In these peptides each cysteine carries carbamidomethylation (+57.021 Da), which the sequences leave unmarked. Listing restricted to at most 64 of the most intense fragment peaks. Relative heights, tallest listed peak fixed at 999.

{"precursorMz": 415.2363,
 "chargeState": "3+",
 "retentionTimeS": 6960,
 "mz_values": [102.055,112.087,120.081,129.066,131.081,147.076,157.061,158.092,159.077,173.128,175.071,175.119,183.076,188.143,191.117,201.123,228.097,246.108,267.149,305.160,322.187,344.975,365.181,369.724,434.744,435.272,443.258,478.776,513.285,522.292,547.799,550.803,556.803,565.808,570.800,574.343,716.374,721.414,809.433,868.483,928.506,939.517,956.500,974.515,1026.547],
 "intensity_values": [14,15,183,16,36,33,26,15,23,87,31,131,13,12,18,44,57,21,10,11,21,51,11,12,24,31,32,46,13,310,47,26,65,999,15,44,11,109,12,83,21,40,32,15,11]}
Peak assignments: 175.119 -> y1 +R; 322.187 -> y2 +F; 435.272 -> y3 +L; 369.724 -> y5(2+) +FR; 443.258 -> y6(2+) +F; 478.776 -> y7(2+) +A; 522.292 -> y8(2+) +S; 565.808 -> y9(2+) +S; 201.123 -> b2 +IS; 809.433 -> b7; 158.092 -> y1-17; 305.160 -> y2-17; 574.343 -> y4-17; 721.414 -> y5-17; 868.483 -> y6-17; 434.744 -> y6-17(2+); 939.517 -> y7-17; 1026.547 -> y8-17; 513.285 -> y8-18(2+); 556.803 -> y9-18(2+); 173.128 -> a2; 131.081 -> internal-SA-28; 147.076 -> internal-SS-28; 157.061 -> internal-SS-18; 159.077 -> internal-SA; 175.071 -> internal-SS; 228.097 -> internal-SSA-18; 246.108 -> internal-SSA; 112.087 -> R-17 immonium; 120.081 -> F immonium
Best candidate: ISSAFFRLFR
Confidence: 0.99
Modifications: none; Calculated mass: 1242.6873 Da; Cleavages seen: 8 of 9; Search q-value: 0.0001; Protein match: Voltage-dependent L-type calcium channel subunit alpha-1S (Cacna1s, Q02789); Location: 1230-1239; Observed mass: 1242.687 Da

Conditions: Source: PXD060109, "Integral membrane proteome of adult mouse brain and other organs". Organism of origin: Mus musculus. The peptides come from proteins digested with trypsin.